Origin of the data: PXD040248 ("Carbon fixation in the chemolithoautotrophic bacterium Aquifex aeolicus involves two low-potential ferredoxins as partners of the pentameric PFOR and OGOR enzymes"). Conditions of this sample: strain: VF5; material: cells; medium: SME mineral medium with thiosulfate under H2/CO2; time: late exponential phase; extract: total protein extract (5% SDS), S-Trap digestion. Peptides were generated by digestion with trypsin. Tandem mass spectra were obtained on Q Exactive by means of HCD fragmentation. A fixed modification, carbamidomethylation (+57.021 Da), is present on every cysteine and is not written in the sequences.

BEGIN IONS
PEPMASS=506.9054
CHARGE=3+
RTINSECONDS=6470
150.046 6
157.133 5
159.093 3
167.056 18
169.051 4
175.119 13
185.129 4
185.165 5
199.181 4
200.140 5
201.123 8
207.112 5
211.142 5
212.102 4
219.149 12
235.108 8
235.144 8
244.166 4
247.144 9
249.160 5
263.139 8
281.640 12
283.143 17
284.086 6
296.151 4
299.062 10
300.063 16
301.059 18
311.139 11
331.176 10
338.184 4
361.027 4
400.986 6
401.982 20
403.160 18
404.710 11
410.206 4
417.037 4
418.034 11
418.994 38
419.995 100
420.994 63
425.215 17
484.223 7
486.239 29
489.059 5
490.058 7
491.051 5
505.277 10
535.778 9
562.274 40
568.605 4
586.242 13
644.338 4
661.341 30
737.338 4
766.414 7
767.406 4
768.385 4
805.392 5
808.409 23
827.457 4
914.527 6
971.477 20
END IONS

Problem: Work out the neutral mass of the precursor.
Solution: 1517.694 Da, where the mass equals 3 times (m/z − 1.00728).

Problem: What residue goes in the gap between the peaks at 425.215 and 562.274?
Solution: A difference of 137.059 is observed; it matches histidine (H), residue mass 137.059.

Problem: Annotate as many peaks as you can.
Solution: 175.12 (y1 +R) | 338.18 (y2 +Y) | 425.22 (y3 +S) | 562.27 (y4 +H) | 281.64 (y4++) | 661.34 (y5 +V) | 331.18 (y5++) | 808.41 (y6 +F) | 404.71 (y6++) | 971.48 (y7 +Y) | 486.24 (y7++) | 535.78 (y8++ +V) | 284.09 (b3-H2O) | 410.21 (internal-FVY)

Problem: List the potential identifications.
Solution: EGDFVYFVHSYR
Posterior probability: 0.99
Other contenders: none

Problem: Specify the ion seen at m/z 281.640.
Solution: The peak at m/z 281.640 comes from y4++, that is, the last 4 residues (HSYR), charge 2+.